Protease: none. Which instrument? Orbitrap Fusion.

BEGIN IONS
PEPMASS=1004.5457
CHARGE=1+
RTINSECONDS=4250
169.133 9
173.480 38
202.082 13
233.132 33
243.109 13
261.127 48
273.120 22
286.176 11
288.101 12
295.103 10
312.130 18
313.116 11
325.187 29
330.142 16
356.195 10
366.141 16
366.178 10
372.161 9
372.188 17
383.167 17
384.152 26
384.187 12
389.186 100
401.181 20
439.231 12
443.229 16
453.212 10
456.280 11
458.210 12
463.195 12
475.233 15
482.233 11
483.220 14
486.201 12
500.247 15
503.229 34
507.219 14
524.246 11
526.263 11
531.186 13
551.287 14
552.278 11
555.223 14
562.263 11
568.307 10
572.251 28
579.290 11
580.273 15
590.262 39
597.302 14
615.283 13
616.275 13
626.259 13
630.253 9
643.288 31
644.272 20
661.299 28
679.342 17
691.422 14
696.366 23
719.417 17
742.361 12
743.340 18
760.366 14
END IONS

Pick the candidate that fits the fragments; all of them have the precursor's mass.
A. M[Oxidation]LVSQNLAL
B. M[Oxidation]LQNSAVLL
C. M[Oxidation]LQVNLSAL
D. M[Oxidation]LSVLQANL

B, M[Oxidation]LQNSAVLL. b and y ion matches: 1 for A, 6 for B, 2 for C and 1 for D.

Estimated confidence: 0.99
Peak labels:
b2: 261.127
b3: 389.186
b4: 503.229
b5: 590.262
b6: 661.299
b7: 760.366
b3-64: 325.187
b4-64: 439.231
b4-17: 486.201
b5-64: 526.263
b5-18: 572.251
b6-64: 597.302
b6-18: 643.288
b6-17: 644.272
b7-64: 696.366
b7-18: 742.361
b7-17: 743.340
a2: 233.132
a4: 475.233
a5: 562.263
internal-NSA: 273.120
internal-QNS-18: 312.130
internal-QNS: 330.142
internal-LQN: 356.195
internal-NSAV: 372.188
internal-QNSA: 401.181
internal-LQNS: 443.229